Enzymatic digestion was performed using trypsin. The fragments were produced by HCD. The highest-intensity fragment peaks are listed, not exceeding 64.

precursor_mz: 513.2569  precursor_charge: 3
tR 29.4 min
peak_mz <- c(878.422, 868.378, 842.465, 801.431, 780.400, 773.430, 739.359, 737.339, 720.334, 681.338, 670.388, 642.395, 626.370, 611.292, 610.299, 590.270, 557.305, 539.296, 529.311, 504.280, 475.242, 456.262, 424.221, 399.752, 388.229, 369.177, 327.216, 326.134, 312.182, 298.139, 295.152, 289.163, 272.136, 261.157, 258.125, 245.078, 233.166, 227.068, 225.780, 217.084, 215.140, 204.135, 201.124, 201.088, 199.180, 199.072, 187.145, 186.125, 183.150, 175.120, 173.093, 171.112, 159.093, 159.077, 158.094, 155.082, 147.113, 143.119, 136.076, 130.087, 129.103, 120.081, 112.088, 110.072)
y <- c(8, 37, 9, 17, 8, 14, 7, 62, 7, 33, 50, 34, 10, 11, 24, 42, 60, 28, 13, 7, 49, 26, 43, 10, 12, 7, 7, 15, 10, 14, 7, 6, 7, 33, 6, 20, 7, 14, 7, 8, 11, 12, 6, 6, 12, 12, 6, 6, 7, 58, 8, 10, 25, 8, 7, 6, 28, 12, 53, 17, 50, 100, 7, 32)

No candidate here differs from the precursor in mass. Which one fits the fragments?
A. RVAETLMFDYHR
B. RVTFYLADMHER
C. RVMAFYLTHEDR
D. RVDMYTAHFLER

Option A. Counting the matched b and y ions gives 12 for A, 1 for B, 1 for C and 1 for D.

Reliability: high
Fragment matches: 175.120 = y1, 312.182 = y2, 475.242 = y3, 590.270 = y4, 737.339 = y5, 369.177 = y5^2, 868.378 = y6, 327.216 = b3, 456.262 = b4, 557.305 = b5, 670.388 = b6, 801.431 = b7, 158.094 = y1-NH3, 295.152 = y2-NH3, 120.081 = b2-NH3^2, 539.296 = b5-H2O, 529.311 = a5, 642.395 = a6, 143.119 = internal-VA-CO, 171.112 = internal-VA, 173.093 = internal-AE-CO, 187.145 = internal-TL-CO, 201.088 = internal-AE, 215.140 = internal-TL, 110.072 = imm(H), 112.088 = imm(R-NH3), 136.076 = imm(Y)